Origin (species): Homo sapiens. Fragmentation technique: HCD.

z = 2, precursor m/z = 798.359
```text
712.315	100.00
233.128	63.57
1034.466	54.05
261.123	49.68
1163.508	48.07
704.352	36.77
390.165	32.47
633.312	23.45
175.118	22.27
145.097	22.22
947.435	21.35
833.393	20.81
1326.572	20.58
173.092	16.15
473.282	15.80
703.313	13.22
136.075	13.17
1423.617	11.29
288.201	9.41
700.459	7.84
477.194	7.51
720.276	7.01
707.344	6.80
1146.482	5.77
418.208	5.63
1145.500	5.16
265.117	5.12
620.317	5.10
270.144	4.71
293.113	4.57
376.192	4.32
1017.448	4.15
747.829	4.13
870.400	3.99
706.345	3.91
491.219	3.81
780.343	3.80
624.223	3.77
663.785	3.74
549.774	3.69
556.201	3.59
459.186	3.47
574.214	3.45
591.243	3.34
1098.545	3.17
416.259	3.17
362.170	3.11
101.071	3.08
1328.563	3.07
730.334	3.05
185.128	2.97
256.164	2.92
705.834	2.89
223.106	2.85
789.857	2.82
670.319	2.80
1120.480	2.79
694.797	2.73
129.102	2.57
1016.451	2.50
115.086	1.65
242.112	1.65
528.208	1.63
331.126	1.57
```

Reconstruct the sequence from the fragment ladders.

From precursor m/z 798.359 and charge 2+, the neutral mass comes to 1594.703 Da.

y fragments, read from the C-terminus, starting with one water and one proton (19.018):
y1 175.118: +156.100 = R
y2 288.201: +113.083 = L/I
y3 416.259: +128.058 = Q
y4 473.282: +57.023 = G
y5 633.312: +160.030 = C(+57.02)
y6 704.352: +71.040 = A
y7 833.393: +129.041 = E
y8 947.435: +114.042 = N
y9 1034.466: +87.031 = S
y10 1163.508: +129.042 = E
y11 1326.572: +163.064 = Y
y12 1423.617: +97.045 = P
Whole peptide (MH+) minus the last y ion: 172.09 = tentatively A + T, order unknown

b ions read from the N-terminal end; the starting point is a proton (1.007):
b2 173.092: +172.085 = tentatively A + T, order unknown
b3 270.144: +97.052 = P

So far the sequence reads [172.085 Da]PYESNEAC[Carbamidomethyl]GQLR, with masses in place of the unread parts. L stands for leucine or isoleucine, which have the same mass.

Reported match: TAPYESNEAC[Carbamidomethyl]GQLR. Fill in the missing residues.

172.085 = TA (calculated 172.085)
Its calculated mass is 1594.705 Da, and the precursor gives 1594.703.

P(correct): 0.99
Assigned peaks: 712.32 (y12++), 233.13 (int(PY-CO)), 1034.47 (y9+), 261.12 (int(PY)), 1163.51 (y10+), 704.35 (y6+), 390.17 (int(PYE)), 633.31 (y5+), 175.12 (y1+), 145.10 (a2+), 947.44 (y8+), 833.39 (y7+), 1326.57 (y11+), 173.09 (b2+), 473.28 (y4+), 703.31 (y12-H2O++), 136.08 (imm Y), 1423.62 (y12+), 288.20 (y2+), 477.19 (int(PYES)), 1146.48 (y10-NH3+), 1145.50 (y10-H2O+), 265.12 (int(YE-CO)), 270.14 (b3+), 293.11 (int(YE)), 1017.45 (y9-NH3+), 747.83 (y13++), 663.79 (y11++), 591.24 (int(PYESN)), 416.26 (y3+), 101.07 (imm Q), 1016.45 (y9-H2O+), 331.13 (int(ESN))